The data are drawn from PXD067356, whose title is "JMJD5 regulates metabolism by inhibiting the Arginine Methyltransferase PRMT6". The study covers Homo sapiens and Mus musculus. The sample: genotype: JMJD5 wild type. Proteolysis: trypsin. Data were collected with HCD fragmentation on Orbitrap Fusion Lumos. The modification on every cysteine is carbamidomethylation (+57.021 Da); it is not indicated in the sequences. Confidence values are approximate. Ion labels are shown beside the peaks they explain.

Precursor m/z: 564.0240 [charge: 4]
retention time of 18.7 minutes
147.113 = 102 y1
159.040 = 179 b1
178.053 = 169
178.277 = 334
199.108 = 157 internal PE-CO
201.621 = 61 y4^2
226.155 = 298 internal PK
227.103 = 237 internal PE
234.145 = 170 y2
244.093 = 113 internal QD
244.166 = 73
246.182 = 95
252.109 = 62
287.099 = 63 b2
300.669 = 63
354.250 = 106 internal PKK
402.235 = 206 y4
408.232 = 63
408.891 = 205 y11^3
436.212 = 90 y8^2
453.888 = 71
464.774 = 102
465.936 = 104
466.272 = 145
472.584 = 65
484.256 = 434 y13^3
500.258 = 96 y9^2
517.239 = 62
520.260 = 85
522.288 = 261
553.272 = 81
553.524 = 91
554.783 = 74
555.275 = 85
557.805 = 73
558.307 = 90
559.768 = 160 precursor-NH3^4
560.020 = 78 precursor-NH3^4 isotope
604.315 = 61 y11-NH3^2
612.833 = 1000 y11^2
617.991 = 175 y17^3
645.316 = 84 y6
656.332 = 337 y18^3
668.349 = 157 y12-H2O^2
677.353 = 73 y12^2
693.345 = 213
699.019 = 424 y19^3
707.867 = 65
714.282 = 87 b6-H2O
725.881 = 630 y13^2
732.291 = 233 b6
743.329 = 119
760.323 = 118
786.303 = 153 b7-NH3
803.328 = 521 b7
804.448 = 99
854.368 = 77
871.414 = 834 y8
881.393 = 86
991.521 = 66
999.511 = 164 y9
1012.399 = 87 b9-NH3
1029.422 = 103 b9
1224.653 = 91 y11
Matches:
- (carb)-DQDSRSAPEPKKPEENPASK, probability 80%